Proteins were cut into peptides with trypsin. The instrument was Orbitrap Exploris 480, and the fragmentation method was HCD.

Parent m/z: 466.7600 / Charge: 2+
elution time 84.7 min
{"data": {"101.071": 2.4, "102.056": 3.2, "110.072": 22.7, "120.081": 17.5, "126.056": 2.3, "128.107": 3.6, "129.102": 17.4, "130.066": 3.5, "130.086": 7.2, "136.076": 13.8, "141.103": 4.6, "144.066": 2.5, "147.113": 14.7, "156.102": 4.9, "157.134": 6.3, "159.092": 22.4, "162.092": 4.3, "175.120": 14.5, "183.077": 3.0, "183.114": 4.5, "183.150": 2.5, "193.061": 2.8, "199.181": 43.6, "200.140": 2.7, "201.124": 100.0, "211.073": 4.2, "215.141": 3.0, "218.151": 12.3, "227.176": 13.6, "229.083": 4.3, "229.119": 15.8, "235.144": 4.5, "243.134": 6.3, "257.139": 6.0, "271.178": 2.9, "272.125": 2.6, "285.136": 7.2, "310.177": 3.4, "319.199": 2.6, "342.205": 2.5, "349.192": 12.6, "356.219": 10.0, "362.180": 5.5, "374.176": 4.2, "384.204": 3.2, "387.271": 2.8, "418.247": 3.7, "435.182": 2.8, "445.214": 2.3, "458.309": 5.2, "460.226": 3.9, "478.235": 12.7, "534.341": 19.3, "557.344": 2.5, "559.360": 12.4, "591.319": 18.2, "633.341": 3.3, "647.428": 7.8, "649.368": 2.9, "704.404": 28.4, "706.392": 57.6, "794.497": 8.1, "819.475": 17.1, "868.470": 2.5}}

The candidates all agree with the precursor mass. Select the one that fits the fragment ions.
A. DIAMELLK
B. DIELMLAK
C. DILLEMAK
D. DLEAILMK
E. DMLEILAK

DILLEMAK, option C.

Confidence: 99%
Fragment annotation: 102.056 imm E, 129.102 y_1-H2O, 130.086 y_1-NH3, 147.113 y_1, 200.140 y_2-H2O, 201.124 a_2, 218.151 y_2, 229.119 b_2, 342.205 b_3, 349.192 y_3, 356.219 internal LLE, 374.176 internal LEM, 445.214 internal LEMA, 460.226 y_4-H2O, 478.235 y_4, 591.319 y_5, 704.404 y_6
Likely interfering peptide: IIGDVFIR, 2+, precursor 466.78. Ions: 175.120 y_1, 227.176 b_2, 534.341 y_4, 649.368 y_5, 706.392 y_6, 819.475 y_7